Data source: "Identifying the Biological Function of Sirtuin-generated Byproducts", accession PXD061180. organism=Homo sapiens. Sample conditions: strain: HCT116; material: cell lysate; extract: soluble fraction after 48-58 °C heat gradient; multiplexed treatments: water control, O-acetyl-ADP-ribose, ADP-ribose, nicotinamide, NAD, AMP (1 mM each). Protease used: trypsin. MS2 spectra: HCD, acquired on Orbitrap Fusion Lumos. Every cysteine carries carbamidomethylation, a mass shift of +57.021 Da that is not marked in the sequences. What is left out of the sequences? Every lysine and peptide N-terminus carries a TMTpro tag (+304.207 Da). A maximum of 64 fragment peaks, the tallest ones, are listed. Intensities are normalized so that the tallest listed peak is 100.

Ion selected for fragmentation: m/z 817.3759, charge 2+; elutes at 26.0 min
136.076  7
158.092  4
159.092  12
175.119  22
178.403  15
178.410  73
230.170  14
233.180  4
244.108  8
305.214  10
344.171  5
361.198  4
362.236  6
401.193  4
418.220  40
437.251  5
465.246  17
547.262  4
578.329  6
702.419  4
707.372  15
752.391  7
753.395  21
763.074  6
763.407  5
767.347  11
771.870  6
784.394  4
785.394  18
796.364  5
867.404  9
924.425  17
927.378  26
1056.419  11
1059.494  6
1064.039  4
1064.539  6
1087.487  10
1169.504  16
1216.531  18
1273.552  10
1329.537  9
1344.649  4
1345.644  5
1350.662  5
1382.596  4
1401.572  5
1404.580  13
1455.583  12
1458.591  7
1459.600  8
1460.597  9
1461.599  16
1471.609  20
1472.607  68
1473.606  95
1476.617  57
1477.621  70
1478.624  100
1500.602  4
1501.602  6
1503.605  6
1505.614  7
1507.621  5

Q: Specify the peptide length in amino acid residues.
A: It has 10 residues.

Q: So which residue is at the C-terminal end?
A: That is arginine (R).

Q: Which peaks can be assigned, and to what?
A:
418.22 → y3
927.38 → y7
175.12 → y1
1216.53 → b7
465.25 → b1
924.43 → b5
1169.50 → y9
707.37 → b3
159.09 → W immonium
767.35 → y6
1056.42 → y8
1087.49 → b6
1273.55 → b8
305.21 → tag ion
867.40 → b4
136.08 → Y immonium
1059.49 → a6
578.33 → b2
437.25 → a1
344.17 → y2-NH3
158.09 → y1-NH3
401.19 → y3-NH3
547.26 → y4
361.20 → y2

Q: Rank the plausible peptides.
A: CLECGYEGWR
ID confidence: almost certain

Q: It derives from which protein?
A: Ubiquitin carboxyl-terminal hydrolase 47 (USP47, Q96K76), residues 311 to 320.

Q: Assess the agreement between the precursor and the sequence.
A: The computed m/z is 817.3747; the error is therefore +1.4 ppm.

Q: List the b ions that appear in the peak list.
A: b1, b2, b3, b4, b5, b6, b7 and b8.

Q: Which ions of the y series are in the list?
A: y1, y2, y3, y4, y6, y7, y8 and y9.